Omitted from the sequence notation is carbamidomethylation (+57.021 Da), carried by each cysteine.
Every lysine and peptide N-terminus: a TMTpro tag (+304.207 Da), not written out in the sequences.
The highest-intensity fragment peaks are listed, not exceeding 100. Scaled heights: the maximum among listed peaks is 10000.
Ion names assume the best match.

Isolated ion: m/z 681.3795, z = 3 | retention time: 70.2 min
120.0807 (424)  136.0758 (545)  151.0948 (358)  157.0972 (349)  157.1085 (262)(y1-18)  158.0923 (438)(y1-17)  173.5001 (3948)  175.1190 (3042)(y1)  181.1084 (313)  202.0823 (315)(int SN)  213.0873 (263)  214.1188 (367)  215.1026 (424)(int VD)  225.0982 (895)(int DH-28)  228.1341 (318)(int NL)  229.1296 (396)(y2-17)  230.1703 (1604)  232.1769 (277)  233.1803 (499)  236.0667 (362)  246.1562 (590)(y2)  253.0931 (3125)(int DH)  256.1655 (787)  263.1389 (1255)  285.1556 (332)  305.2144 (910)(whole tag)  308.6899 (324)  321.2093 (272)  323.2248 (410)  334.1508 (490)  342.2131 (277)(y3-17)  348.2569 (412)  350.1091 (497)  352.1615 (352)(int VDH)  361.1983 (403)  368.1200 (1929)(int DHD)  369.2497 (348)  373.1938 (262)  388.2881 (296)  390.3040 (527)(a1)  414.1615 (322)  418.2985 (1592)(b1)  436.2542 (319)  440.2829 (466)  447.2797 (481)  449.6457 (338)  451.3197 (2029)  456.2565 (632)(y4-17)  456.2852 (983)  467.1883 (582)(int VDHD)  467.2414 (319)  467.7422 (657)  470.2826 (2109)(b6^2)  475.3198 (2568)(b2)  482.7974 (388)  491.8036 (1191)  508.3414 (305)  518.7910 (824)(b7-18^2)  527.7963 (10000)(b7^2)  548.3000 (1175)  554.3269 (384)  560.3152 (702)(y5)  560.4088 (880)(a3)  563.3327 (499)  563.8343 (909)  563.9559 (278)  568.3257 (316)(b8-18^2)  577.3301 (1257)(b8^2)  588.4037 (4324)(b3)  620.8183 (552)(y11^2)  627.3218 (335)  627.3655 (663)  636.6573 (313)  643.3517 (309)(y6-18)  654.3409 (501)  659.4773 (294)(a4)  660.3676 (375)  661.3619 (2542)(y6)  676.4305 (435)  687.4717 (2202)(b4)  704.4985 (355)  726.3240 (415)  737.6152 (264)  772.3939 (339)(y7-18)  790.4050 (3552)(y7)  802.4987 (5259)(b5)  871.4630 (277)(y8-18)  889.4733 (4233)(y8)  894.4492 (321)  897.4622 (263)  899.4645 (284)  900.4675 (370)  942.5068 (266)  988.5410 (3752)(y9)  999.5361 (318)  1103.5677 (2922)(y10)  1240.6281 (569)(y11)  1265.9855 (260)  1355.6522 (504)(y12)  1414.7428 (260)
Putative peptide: LGLVDHDVVETSNLAR
Confidence: 99%
Modifications: only the fixed ones
Elemental formula: C82[13C]7H149N23[15N]2O29
Share of listed intensity explained: 67%
Bonds covered: 13 of 15
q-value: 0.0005
Protein: Adenylyltransferase and sulfurtransferase MOCS3 (Mocs3, A0ABK0L1R3)
Neutral mass: 2041.117 Da
Residues whose order the peaks leave open: S12-L14

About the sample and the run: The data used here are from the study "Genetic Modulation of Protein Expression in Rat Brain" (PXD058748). Sampled organism(s): Rattus norvegicus. The enzyme used for digestion was trypsin. Fragmentation: HCD; instrument: Orbitrap Fusion.